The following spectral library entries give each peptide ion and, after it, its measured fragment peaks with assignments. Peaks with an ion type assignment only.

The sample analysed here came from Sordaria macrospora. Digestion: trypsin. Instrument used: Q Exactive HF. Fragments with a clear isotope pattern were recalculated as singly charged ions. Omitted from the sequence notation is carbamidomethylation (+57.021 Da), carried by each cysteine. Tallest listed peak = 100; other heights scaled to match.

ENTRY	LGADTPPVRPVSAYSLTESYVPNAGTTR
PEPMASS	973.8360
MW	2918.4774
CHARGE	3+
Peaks
* 231.098;1.5 (TE internal)
* 300.120;3.4 (TES-H2O internal)
* 318.129;1.2 (TES internal)
* 357.176;2.6 (b4)
* 430.228;1.4 (a5)
* 431.217;1.5 (SLTE internal)
* 434.236;1.3 (y4)
* 440.215;4.1 (b5-H2O)
* 458.225;4.7 (b5)
* 481.241;3.0 (y9-NH3^2)
* 505.275;1.4 (y5)
* 619.321;1.5 (y6)
* 631.346;2.6 (b13^2)
* 699.346;3.5 (y7-NH3)
* 712.889;1.2 (b14^2)
* 716.369;100.0 (y7)
* 803.939;2.4 (b16-H2O^2)
* 815.437;30.9 (y8)
* 854.455;5.1 (b17-H2O^2)
* 907.500;2.6 (b9)
* 919.463;1.4 (b18-NH3^2)
* 971.497;1.2 (b19^2)
* 978.500;26.6 (y9)
* 1044.023;1.5 (b20-H2O^2)
* 1065.532;39.6 (y10)
* 1103.615;3.9 (b11)
* 1174.579;1.2 (y22-NH3^2)
* 1194.581;22.6 (y11)
* 1231.643;15.5 (y23^2)
* 1261.684;3.8 (b13)
* 1295.621;25.6 (y12)
* 1408.694;1.4 (y13)
* 1424.763;5.2 (b14)
* 1493.774;14.7 (b15-H2O)
* 1495.755;3.1 (y14)
* 1511.791;5.8 (b15)
* 1624.858;8.4 (b16)
* 1725.911;4.9 (b17)
* 1923.981;8.7 (b19-H2O)
* 2444.263;3.9 (y23-H2O)
* 2462.254;19.0 (y23)
* 2563.326;6.4 (y24)
Confidence: secure

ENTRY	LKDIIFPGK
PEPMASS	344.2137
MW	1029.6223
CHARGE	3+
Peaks
* 74.061;1.5 (y1^2)
* 84.081;21.0 (immonium K-NH3)
* 86.097;100.0 (immonium L/I)
* 120.081;85.8 (immonium F)
* 129.102;20.3 (y1-H2O)
* 130.087;9.0 (y1-NH3)
* 147.113;17.6 (y1)
* 151.096;10.6 (y3^2)
* 155.082;7.6 (PG internal)
* 186.124;6.4 (y2-H2O)
* 201.124;9.6 (DI-CO internal)
* 204.134;39.4 (y2)
* 217.133;5.8 (FP-CO internal)
* 224.632;1.7 (y4^2)
* 225.157;1.6 (b2-NH3)
* 229.119;4.8 (DI internal)
* 242.186;7.3 (b2)
* 245.128;2.3 (FP internal)
* 301.187;78.4 (y3)
* 357.214;17.8 (b3)
* 430.242;2.7 (y4-H2O)
* 442.300;7.4 (a4)
* 448.256;16.4 (y4)
* 453.277;1.7 (b4-NH3)
* 470.296;23.4 (b4)
* 555.388;13.5 (a5)
* 583.376;5.5 (b5)
Confidence: secure